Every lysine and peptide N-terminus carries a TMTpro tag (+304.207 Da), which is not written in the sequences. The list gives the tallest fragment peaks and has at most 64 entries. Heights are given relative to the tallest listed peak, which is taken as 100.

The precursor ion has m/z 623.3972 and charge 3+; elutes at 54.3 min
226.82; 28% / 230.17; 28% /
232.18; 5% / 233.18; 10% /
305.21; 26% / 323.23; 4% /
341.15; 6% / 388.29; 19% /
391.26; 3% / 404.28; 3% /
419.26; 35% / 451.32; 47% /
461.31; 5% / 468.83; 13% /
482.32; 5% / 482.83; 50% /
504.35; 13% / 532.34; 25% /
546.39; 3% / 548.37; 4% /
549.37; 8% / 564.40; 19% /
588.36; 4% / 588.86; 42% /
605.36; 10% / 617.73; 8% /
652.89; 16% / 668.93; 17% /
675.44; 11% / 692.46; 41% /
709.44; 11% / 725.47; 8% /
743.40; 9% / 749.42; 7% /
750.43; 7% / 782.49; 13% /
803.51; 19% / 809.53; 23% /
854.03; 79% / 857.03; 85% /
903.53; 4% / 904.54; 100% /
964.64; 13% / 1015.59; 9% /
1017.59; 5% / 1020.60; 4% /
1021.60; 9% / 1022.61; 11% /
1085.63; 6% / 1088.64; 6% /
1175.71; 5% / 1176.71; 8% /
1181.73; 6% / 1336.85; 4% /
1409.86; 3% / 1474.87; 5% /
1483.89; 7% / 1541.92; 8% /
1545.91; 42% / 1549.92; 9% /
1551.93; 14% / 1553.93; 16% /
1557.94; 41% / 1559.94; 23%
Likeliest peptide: NIKPDQLK 99%
Mods: only the fixed ones; Formula: C66[13C]21H149N15[15N]6O22; Precursor error: -0.8 ppm; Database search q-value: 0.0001; From protein: tRNA 2-selenouridine synthase (selU, Q6MK43); Protein positions: 5-12; Organism: Bdellovibrio bacteriovorus; Neutral mass: 1867.170 Da
Interpreted peaks:
  305.21 cleaved tag
  341.15 internal-PDQ
  391.26 a1
  419.26 b1
  451.32 y1
  482.83 b3++
  504.35 a2
  532.34 b2
  546.39 y2-H2O
  564.40 y2
  588.86 b5++
  617.73 precursor-NH3+++
  652.89 b6++
  668.93 y6++
  675.44 y3-NH3
  692.46 y3
  709.44 b7++
  725.47 y7++
  904.54 y5
  964.64 b3
  1176.71 b5
  1336.85 y6

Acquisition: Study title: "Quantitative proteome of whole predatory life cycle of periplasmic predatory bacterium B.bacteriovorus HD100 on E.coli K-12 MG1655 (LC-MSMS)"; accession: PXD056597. Taxon: Bdellovibrio bacteriovorus HD100. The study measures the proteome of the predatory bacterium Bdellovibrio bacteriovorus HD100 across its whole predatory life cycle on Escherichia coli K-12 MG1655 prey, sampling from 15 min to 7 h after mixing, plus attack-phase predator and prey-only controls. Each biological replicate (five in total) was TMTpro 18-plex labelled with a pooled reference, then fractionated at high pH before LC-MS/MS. Sample details: strain: HD100 and K-12 MG1655; material: cell pellet; genotype: wild type; medium: Ca/HEPES buffer. Digestion was done with trypsin. Measured on Orbitrap Fusion Lumos.